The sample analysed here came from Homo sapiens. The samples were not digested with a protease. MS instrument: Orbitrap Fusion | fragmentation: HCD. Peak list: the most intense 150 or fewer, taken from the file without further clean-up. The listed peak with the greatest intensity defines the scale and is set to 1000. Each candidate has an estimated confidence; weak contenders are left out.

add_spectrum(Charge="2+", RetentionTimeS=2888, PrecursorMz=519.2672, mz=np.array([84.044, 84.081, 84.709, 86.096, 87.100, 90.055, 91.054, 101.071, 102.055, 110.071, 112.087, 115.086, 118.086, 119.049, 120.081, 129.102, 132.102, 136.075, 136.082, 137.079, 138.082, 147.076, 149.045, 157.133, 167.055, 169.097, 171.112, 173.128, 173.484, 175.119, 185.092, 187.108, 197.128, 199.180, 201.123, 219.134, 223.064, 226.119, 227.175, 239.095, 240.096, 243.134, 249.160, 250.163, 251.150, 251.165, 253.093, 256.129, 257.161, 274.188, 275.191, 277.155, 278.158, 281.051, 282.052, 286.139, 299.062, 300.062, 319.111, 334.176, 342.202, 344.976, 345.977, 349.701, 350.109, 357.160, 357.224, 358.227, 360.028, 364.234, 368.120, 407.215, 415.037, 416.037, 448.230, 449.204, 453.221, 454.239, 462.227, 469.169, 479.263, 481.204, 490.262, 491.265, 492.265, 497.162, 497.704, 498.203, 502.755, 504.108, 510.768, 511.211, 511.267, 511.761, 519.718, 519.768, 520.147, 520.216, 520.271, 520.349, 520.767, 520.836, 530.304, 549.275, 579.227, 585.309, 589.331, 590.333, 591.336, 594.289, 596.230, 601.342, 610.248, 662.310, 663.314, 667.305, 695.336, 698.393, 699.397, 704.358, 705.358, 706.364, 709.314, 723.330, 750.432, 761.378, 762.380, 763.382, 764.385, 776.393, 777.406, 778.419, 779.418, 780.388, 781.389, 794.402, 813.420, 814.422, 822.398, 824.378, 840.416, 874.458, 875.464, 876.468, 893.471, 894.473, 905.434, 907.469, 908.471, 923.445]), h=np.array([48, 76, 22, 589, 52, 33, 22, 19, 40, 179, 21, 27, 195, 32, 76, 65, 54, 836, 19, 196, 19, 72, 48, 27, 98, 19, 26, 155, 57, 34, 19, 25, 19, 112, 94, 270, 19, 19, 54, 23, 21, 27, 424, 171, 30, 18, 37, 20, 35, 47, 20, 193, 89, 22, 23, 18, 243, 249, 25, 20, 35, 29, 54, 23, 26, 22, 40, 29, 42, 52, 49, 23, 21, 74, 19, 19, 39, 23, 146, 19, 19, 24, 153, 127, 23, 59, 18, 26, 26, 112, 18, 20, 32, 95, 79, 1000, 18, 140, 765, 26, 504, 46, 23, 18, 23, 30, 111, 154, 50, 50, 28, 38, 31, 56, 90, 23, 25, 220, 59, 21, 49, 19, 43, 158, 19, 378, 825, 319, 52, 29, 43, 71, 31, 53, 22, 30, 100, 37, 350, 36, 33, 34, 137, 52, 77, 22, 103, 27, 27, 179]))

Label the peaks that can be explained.
imm. E-H2O	84.044
imm. L/I	86.096
imm. L/I iso1	87.100
imm. E	102.055
imm. R-NH3	112.087
y1	118.086
imm. Y	136.075
imm. Y iso1	137.079
imm. Y iso2	138.082
a2	249.160
a2 iso1	250.163
a2 iso2	251.165
y2-NH3	257.161
y2	274.188
y2 iso1	275.191
b2	277.155
internal LGD	286.139
b3	334.176
b4	449.204
y4	490.262
y5	589.331
y6	704.358
y7	761.378
y8	874.458

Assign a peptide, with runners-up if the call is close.
YLGDVSERV (near certain, 99%)

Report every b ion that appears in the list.
b2, b3 and b4.